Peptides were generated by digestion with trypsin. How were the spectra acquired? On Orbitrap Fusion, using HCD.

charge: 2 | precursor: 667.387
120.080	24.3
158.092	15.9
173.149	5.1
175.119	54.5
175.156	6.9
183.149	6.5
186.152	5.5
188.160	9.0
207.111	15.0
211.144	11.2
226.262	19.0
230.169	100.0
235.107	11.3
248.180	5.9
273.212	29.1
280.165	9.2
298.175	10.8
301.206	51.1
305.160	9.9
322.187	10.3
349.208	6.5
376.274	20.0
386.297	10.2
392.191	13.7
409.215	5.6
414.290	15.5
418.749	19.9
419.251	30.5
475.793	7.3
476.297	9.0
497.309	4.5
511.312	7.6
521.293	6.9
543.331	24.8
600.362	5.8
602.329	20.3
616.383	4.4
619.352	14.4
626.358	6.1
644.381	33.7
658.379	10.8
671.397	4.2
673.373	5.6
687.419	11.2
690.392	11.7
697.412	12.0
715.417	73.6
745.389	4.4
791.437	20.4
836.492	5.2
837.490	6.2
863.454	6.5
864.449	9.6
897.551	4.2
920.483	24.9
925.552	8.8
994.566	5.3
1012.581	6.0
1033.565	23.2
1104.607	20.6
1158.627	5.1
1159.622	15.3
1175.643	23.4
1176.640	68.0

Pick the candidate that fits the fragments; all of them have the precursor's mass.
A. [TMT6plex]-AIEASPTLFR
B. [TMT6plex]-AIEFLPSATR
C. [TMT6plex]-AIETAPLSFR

[TMT6plex]-AIETAPLSFR, choice C.

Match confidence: almost certain
Annotation: 175.119 (y1) | 322.187 (y2) | 409.215 (y3) | 619.352 (y5) | 690.392 (y6) | 791.437 (y7) | 920.483 (y8) | 1033.565 (y9) | 301.206 (b1) | 414.290 (b2) | 543.331 (b3) | 644.381 (b4) | 715.417 (b5) | 925.552 (b7) | 1012.581 (b8) | 158.092 (y1-NH3) | 305.160 (y2-NH3) | 392.191 (y3-NH3) | 602.329 (y5-NH3) | 673.373 (y6-NH3) | 697.412 (b5-H2O) | 994.566 (b8-H2O) | 273.212 (a1) | 386.297 (a2) | 616.383 (a4) | 687.419 (a5) | 658.379 (prec-H2O²⁺) | 183.149 (int(PL-CO)) | 207.111 (int(SF-CO)) | 211.144 (int(PL)) | 235.107 (int(SF)) | 280.165 (int(PLS-H2O)) | 298.175 (int(PLS)) | 120.080 (F immonium) | 230.169 (whole tag)